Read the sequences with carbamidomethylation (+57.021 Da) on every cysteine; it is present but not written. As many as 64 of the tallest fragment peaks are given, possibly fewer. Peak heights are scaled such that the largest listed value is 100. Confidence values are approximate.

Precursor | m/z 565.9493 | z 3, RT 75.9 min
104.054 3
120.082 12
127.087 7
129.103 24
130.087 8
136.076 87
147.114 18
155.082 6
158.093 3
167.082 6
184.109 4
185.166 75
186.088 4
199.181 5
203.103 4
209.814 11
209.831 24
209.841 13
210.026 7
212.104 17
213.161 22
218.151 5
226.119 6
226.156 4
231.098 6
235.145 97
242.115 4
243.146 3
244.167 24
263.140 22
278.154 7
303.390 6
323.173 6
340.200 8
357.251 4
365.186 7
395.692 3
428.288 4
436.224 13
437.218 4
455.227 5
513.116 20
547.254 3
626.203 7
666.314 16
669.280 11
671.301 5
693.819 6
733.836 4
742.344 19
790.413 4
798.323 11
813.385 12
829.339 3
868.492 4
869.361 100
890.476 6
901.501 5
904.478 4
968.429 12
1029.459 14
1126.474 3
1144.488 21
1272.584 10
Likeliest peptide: VLPNKDSEFTEASMK [almost certain, 99%]
Modified residues: none; Calculated monoisotopic mass: 1694.8185 Da; Mass error: +4.4 ppm; Backbone bonds with an ion: 11 of 14; Protein match: Probable cytochrome P450 12a5, mitochondrial (Cyp12a5, Q9VE01); Location: 366-380; Taxon: Drosophila melanogaster; Measured neutral mass: 1694.826 Da
Ion assignments:
mz,ion
185.166,a2
129.103,y1-18
213.161,b2
1144.488,y10
742.344,y13^2+
147.114,y1
666.314,y6
1029.459,y9
436.224,y4
120.082,imm(F)
813.385,y7
1272.584,y11
130.087,y1-17
340.200,int PNK
365.186,y3
278.154,y2
693.819,y12^2+
671.301,int PNKDSE
455.227,int PNKD
733.836,y13-17^2+
547.254,y5-18
104.054,imm(M)
1126.474,y10-18

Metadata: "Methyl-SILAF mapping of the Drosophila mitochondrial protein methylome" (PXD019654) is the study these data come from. Organism(s): Drosophila melanogaster. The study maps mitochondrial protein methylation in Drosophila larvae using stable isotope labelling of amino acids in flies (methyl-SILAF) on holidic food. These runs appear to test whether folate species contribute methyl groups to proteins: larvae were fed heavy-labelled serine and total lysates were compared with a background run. The digest was prepared with trypsin. Which fragmentation method? HCD.